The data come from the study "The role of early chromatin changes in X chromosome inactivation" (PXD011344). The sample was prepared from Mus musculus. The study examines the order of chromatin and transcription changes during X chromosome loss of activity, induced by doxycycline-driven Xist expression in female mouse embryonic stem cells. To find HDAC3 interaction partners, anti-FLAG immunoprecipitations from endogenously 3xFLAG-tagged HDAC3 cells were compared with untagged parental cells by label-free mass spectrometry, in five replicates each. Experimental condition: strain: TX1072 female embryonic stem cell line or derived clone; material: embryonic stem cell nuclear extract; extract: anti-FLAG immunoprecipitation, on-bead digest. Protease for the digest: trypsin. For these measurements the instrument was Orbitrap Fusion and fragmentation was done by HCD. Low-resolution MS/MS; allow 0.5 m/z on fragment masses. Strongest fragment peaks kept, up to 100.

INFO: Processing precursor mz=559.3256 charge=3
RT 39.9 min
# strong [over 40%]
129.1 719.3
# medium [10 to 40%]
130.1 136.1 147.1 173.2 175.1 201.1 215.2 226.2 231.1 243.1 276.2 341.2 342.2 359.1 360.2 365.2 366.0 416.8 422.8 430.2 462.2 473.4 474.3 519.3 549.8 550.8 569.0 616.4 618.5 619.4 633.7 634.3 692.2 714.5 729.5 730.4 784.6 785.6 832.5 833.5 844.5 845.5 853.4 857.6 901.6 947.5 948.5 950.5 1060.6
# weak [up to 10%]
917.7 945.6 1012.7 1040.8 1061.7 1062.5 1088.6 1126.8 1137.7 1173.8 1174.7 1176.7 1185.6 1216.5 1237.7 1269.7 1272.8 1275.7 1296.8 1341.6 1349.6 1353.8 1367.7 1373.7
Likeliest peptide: FKQVILDLTVEKDK (near certain)
Monoisotopic mass: 1674.9556 Da; Backbone bonds with an ion: 10 of 13; Measured neutral mass: 1674.955 Da
Fragment ions:
129.1 y1-H2O
719.3 y6
618.5 y5
729.5 b6
519.3 y4
947.5 y8
832.5 y7
147.1 y1
416.8 y7^2+
616.4 b5
1060.6 y9
276.2 b2
365.2 b6^2+
474.3 y8^2+
948.5 y8 iso1
844.5 b7
422.8 b7^2+
833.5 y7 iso1
1061.7 y9 iso1
1173.8 y10
1272.8 y11